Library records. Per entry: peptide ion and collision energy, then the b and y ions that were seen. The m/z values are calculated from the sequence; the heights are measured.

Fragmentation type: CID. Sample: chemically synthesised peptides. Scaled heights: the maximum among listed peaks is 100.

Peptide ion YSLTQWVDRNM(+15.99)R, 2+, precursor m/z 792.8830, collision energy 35
251.103 / 3 b2
364.187 / 2 b3
436.197 / 16 y3
465.234 / 3 b4
575.288 / 17 b9(2+)
592.298 / 100 y4
593.293 / 16 b5
611.293 / 1 y9(2+)
632.309 / 1 b10(2+)
667.835 / 6 y10(2+)
705.827 / 3 b11(2+)
707.325 / 1 y5
779.372 / 6 b6
878.441 / 11 b7
992.473 / 4 y7
993.468 / 52 b8
1120.532 / 1 y8
1149.569 / 5 b9
1263.612 / 11 b10
1410.647 / 4 b11

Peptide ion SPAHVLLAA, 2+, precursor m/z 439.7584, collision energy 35
161.092 / 19 y2
185.092 / 7 b2
197.098 / 1 b4(2+)
256.129 / 1 b3
274.176 / 8 y3
303.174 / 1 b6(2+)
312.197 / 1 y6(2+)
347.716 / 1 y7(2+)
359.716 / 8 b7(2+)
393.188 / 3 b4
395.235 / 100 b8(2+)
486.329 / 1 y5
492.257 / 4 b5
605.341 / 17 b6
623.388 / 1 y6
694.425 / 1 y7
718.425 / 55 b7
789.462 / 21 b8
791.477 / 1 y8

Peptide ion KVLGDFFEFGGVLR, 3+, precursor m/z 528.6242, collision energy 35
171.131 / 1 b3(2+)
175.119 / 3 y1
194.139 / 1 y3(2+)
222.650 / 1 y4(2+)
228.171 / 1 b2
251.161 / 1 y5(2+)
288.203 / 14 y2
324.695 / 49 y6(2+)
341.255 / 4 b3
387.271 / 9 y3
389.216 / 6 y7(2+)
398.276 / 1 b4
404.224 / 7 b7(2+)
444.293 / 55 y4
462.751 / 4 y8(2+)
468.745 / 49 b8(2+)
501.314 / 100 y5
513.303 / 4 b5
542.279 / 24 b9(2+)
570.790 / 47 b10(2+)
593.798 / 1 y10(2+)
599.301 / 8 b11(2+)
622.309 / 2 y11(2+)
648.383 / 54 y6
648.835 / 54 b12(2+)
660.372 / 12 b6
705.377 / 8 b13(2+)
777.425 / 11 y7
807.440 / 12 b7
924.494 / 1 y8
936.483 / 33 b8
1071.562 / 1 y9
1083.551 / 1 b9
1140.572 / 1 b10
1197.594 / 1 b11
1296.662 / 1 b12

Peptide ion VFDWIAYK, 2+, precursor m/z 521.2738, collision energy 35
147.113 / 1 y1
247.144 / 35 b2
247.652 / 35 y4(2+)
310.176 / 14 y2
340.692 / 1 y5(2+)
362.171 / 13 b3
381.213 / 12 y3
398.205 / 1 y6(2+)
471.740 / 5 y7(2+)
494.297 / 9 y4
548.250 / 4 b4
661.334 / 6 b5
680.377 / 21 y5
732.372 / 11 b6
795.404 / 100 y6
895.435 / 6 b7
942.472 / 21 y7

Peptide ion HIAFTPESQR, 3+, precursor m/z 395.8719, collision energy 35
152.092 / 1 y2(2+)
175.119 / 2 y1
195.608 / 1 y3(2+)
235.132 / 1 b4(2+)
251.150 / 4 b2
260.130 / 1 y4(2+)
285.655 / 11 b5(2+)
303.178 / 2 y2
308.656 / 100 y5(2+)
322.187 / 2 b3
334.182 / 2 b6(2+)
359.180 / 2 y6(2+)
390.210 / 43 y3
432.714 / 1 y7(2+)
442.219 / 2 b8(2+)
468.233 / 1 y8(2+)
469.256 / 11 b4
506.248 / 1 b9(2+)
519.252 / 7 y4
524.775 / 1 y9(2+)
570.303 / 40 b5
616.305 / 17 y5
667.356 / 1 b6
717.353 / 1 y6
796.399 / 1 b7
864.421 / 1 y7

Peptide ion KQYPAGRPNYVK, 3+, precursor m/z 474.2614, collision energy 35
129.084 / 1 b2(2+)
147.113 / 8 y1
205.126 / 2 y3(2+)
246.181 / 4 y2
257.161 / 3 b2
259.142 / 1 b4(2+)
262.147 / 1 y4(2+)
310.674 / 1 y5(2+)
323.171 / 1 b6(2+)
401.222 / 4 b7(2+)
409.245 / 1 y3
417.235 / 1 y7(2+)
420.224 / 6 b3
449.748 / 1 b8(2+)
452.754 / 3 y8(2+)
501.280 / 62 y9(2+)
506.770 / 6 b9(2+)
517.277 / 1 b4
523.287 / 1 y4
582.812 / 87 y10(2+)
588.301 / 31 b10(2+)
588.314 / 31 b5
620.340 / 9 y5
637.836 / 48 b11(2+)
646.841 / 100 y11(2+)
776.441 / 1 y6
801.437 / 1 b7
833.463 / 1 y7
904.500 / 1 y8
1001.553 / 9 y9
1012.532 / 1 b9
1164.616 / 1 y10
1175.596 / 1 b10

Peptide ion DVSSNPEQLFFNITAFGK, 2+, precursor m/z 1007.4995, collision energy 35
302.135 / 1 b3
351.203 / 11 y3
389.167 / 1 b4
422.240 / 8 y4
503.210 / 11 b5
523.287 / 28 y5
579.321 / 1 y10(2+)
600.262 / 1 b6
636.372 / 10 y6
643.351 / 1 y11(2+)
729.305 / 4 b7
750.414 / 32 y7
756.398 / 18 y13(2+)
857.364 / 16 b8
897.483 / 50 y8
970.448 / 40 b9
1044.551 / 72 y9
1117.516 / 16 b10
1157.635 / 37 y10
1264.584 / 12 b11
1285.694 / 19 y11
1378.627 / 5 b12
1414.737 / 5 y12
1491.711 / 18 b13
1511.789 / 100 y13
1592.759 / 6 b14
1625.832 / 16 y14
1663.796 / 9 b15
1712.864 / 2 y15
1799.896 / 1 y16
1810.865 / 10 b16
1867.886 / 1 b17

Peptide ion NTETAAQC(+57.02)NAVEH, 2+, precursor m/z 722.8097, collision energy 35
216.098 / 9 b2
285.119 / 7 y2
345.140 / 4 b3
384.188 / 16 y3
429.182 / 3 y7(2+)
446.188 / 12 b4
455.225 / 14 y4
464.701 / 1 y8(2+)
500.219 / 6 y9(2+)
517.225 / 15 b5
550.743 / 5 y10(2+)
569.268 / 24 y5
588.262 / 26 b6
615.264 / 21 y11(2+)
665.788 / 4 y12(2+)
716.321 / 1 b7
729.298 / 18 y6
857.357 / 52 y7
876.352 / 15 b8
928.394 / 100 y8
990.395 / 5 b9
999.431 / 49 y9
1061.432 / 21 b10
1100.479 / 50 y10
1160.500 / 9 b11
1229.521 / 13 y11
1289.543 / 5 b12

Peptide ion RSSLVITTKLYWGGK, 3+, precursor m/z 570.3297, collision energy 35
166.090 / 1 b3(2+)
204.134 / 4 y2
224.121 / 2 y4(2+)
244.140 / 6 b2
261.156 / 10 y3
272.166 / 5 b5(2+)
305.653 / 1 y5(2+)
331.172 / 3 b3
362.195 / 4 y6(2+)
379.232 / 11 b7(2+)
426.242 / 15 y7(2+)
429.756 / 6 b8(2+)
444.257 / 19 b4
447.235 / 24 y4
476.766 / 23 y8(2+)
527.290 / 57 y9(2+)
543.325 / 98 b5
550.345 / 43 b10(2+)
583.832 / 6 y10(2+)
610.298 / 46 y5
633.366 / 3 y11(2+)
656.409 / 69 b6
689.908 / 7 y12(2+)
723.382 / 100 y6
733.424 / 13 y13(2+)
753.427 / 7 b13(2+)
757.457 / 37 b7
776.940 / 8 y14(2+)
781.938 / 7 b14(2+)
851.477 / 30 y7
858.504 / 47 b8
952.525 / 23 y8
986.599 / 9 b9
1053.573 / 21 y9
1099.683 / 1 b10
1166.657 / 4 y10
1262.747 / 1 b11
1378.809 / 1 y12

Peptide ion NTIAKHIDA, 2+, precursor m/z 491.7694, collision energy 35
205.082 / 7 y2
216.098 / 18 b2
228.116 / 1 y4(2+)
292.164 / 1 y5(2+)
318.166 / 7 y3
327.682 / 1 y6(2+)
329.182 / 16 b3
333.190 / 3 b6(2+)
384.224 / 17 y7(2+)
389.732 / 26 b7(2+)
400.219 / 6 b4
434.748 / 9 y8(2+)
447.246 / 100 b8(2+)
455.225 / 9 y4
528.314 / 1 b5
583.320 / 12 y5
654.357 / 55 y6
665.373 / 10 b6
767.441 / 47 y7
778.457 / 15 b7
868.489 / 1 y8
893.484 / 1 b8